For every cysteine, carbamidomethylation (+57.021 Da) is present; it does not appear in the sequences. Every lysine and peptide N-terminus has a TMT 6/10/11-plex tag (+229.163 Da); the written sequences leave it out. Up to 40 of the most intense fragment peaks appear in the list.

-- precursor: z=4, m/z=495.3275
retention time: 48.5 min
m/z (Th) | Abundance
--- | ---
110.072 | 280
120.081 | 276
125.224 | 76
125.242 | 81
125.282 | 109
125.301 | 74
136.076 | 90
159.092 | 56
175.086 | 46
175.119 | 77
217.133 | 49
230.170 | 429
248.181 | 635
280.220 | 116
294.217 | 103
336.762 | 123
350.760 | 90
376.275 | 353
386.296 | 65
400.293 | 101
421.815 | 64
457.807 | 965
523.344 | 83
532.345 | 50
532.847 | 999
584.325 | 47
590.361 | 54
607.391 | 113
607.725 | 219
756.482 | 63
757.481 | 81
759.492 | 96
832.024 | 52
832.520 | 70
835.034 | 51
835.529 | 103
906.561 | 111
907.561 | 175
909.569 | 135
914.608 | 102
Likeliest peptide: KIVDPFSKK
Confidence: confident, 99%
Elemental formula: C82[13C]16H164N16[15N]4O21 | Error: +0.5 ppm | Matched intensity: 51% | Backbone bonds with an ion: 5 of 8 | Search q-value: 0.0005 | Residues whose order the peaks leave open: P5-K8
Peak labels:
532.847 y5 2+
457.807 b4 2+
230.170 whole tag
376.275 y1
120.081 imm F
294.217 b1 2+
914.608 b4
400.293 b3 2+
350.760 b2 2+
590.361 y6 2+

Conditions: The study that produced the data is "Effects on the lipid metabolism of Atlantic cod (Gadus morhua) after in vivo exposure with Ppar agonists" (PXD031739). The origin of the sample is Gadus morhua. Juvenile male Atlantic cod were injected with the Ppar agonists WY-14,643 or GW501516 at low and high dose, or with solvent control. Liver proteomics with TMT 10-plex labelling was used to study effects on lipid metabolism. The digest was prepared with trypsin. Acquisition details: instrument Q Exactive, fragmentation HCD.